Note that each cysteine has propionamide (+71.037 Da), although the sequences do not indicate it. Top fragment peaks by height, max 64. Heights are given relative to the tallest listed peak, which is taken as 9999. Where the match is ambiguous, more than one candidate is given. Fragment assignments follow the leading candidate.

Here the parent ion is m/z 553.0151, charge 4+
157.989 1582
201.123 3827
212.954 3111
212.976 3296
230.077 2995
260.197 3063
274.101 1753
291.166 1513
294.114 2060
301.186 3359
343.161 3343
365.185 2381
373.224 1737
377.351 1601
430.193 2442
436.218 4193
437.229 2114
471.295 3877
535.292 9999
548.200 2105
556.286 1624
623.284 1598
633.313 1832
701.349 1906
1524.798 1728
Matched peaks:
ion	m/z
y3	365.19
y4	436.22
y5	535.29
b2	230.08
b3	343.16
b4	430.19
y3-CH4SO	301.19
y5-CH4SO	471.30
y8-NH3^2	437.23
internal-SEG	274.10
Sequences that fit:
1. NDLSPTTVM(ox)SEGAQNIVAAM(ox)K | fairly high
PTMs: oxidation on M9 and oxidation on M20; Calculated mass: 2208.0402 Da; Error: -4.0 ppm; Share of listed intensity explained: 53%; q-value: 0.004; Order taken from the database: N1-D2, P5-I16, A19-K21

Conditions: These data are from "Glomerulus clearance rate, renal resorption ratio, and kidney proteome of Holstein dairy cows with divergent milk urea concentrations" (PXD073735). Sample species: Bos taurus. The sample: strain: German Holstein; material: kidney cortex and medulla; medium: total mixed ration, 15% crude protein. Proteins were cut into peptides with trypsin. Recorded on Q Exactive HF.